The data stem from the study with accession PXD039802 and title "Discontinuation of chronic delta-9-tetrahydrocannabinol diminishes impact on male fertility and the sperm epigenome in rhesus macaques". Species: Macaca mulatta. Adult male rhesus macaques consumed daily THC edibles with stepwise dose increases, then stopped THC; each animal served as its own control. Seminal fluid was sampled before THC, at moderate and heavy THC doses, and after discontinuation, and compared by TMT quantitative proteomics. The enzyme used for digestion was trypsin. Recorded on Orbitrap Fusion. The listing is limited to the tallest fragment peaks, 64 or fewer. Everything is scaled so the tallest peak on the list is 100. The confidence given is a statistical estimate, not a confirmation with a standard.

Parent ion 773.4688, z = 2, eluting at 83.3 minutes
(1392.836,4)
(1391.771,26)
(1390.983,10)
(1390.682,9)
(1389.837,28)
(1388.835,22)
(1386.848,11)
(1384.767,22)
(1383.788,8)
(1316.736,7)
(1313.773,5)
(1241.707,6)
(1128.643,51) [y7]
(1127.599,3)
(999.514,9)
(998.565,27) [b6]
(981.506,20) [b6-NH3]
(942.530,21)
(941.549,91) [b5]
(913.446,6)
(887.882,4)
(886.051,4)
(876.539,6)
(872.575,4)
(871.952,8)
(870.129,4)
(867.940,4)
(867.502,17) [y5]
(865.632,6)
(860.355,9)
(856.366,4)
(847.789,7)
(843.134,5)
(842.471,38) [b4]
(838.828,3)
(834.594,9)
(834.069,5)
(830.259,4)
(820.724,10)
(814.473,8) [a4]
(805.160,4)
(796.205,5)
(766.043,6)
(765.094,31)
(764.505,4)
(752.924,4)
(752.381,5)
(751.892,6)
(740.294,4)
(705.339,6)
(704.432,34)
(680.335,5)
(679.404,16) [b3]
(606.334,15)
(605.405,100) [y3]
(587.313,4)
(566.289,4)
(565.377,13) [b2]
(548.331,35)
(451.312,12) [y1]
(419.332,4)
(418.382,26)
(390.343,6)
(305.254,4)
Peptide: [TMTpro]-IFNYVGPK[TMTpro], probability 99%
Modifications: a TMTpro tag on the N-terminus and a TMTpro tag on K8
Molecular formula: C62[13C]14H118N12[15N]4O17
Theoretical neutral mass: 1544.9212 Da
Mass error: +1.2 ppm
Bonds covered: 7 of 7
Observed mass: 1544.923 Da
Order not fixed by the main ion series: none